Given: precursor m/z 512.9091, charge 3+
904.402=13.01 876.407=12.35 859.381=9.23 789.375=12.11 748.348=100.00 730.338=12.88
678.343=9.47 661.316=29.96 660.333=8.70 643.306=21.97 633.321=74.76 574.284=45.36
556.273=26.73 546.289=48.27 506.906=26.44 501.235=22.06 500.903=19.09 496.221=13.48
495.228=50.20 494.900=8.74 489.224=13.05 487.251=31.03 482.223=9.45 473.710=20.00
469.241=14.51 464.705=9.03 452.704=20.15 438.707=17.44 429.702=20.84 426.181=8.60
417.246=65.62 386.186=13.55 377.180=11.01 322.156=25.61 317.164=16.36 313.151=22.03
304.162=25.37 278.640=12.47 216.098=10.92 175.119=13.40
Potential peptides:
  KADATSSQDSELER: confident, 99%
PTMs: none
Mass error: -0.6 ppm
Intensity explained: 81%
Bond coverage: 9 of 13
Stretches of unproven order: K1-T5
Explained peaks: {"y1": 175.119, "y2": 304.162, "y3": 417.246, "y4": 546.289, "y5": 633.321, "y5²⁺": 317.164, "y6": 748.348, "y7": 876.407, "y7²⁺": 438.707, "y8²⁺": 482.223, "b5": 487.251, "b6": 574.284, "b7": 661.316, "b8": 789.375, "b9": 904.402, "b9²⁺": 452.704, "b10²⁺": 496.221, "y6-H2O": 730.338, "y7-NH3": 859.381, "y7-H2O²⁺": 429.702, "y8-NH3²⁺": 473.710, "b5-H2O": 469.241, "b6-H2O": 556.273, "b6-H2O²⁺": 278.640, "b7-H2O": 643.306, "b7-H2O²⁺": 322.156, "b8-H2O²⁺": 386.186, "precursor-H2O³⁺": 506.906, "internal SQ": 216.098}

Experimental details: Conditions of this sample: run type: standard. Which fragmentation method? HCD. Source: synthetic peptides.